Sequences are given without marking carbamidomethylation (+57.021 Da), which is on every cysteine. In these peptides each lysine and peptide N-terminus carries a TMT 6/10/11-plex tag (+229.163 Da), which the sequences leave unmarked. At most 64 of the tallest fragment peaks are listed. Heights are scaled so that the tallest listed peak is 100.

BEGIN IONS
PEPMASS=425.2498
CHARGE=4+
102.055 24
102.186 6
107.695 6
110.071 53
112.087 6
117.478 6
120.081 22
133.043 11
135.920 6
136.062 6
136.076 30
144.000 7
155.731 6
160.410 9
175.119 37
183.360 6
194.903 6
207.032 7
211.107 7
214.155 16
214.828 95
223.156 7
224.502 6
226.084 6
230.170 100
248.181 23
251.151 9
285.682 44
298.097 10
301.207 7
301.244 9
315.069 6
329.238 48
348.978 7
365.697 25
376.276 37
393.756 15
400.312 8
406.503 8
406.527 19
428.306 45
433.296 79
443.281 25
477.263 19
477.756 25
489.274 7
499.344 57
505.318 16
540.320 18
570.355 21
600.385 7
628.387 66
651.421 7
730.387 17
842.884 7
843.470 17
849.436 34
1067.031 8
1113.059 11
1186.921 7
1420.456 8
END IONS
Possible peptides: {"VVAEVQICHGK": "99%"}
Calculated mass: 1696.9700 Da
Precursor mass error: +0.1 ppm
Explained intensity: 55%
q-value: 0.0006
Protein match: IgGFc-binding protein (FCGBP, Q9Y6R7)
Precursor neutral mass: 1696.970 Da
Order not shown by the fragments: V5-Q6
Peak assignments:
- 376.276: y1
- 433.296: y2
- 570.355: y3
- 285.682: y3++
- 730.387: y4
- 365.697: y4++
- 843.470: y5
- 329.238: b1
- 428.306: b2
- 499.344: b3
- 628.387: b4
- 477.756: y6-NH3++
- 301.244: a1
- 400.312: a2
- 298.097: internal-CH
- 102.055: imm. E
- 110.071: imm. H
- 133.043: imm. C(cam)
- 230.170: intact tag

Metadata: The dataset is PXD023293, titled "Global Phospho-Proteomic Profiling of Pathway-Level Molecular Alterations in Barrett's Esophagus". The sample analysed here came from Homo sapiens. Digestion enzyme: trypsin. The experiment used Q Exactive HF-X as its mass spectrometer. Charge deconvolution was applied to those fragments whose charge was readable.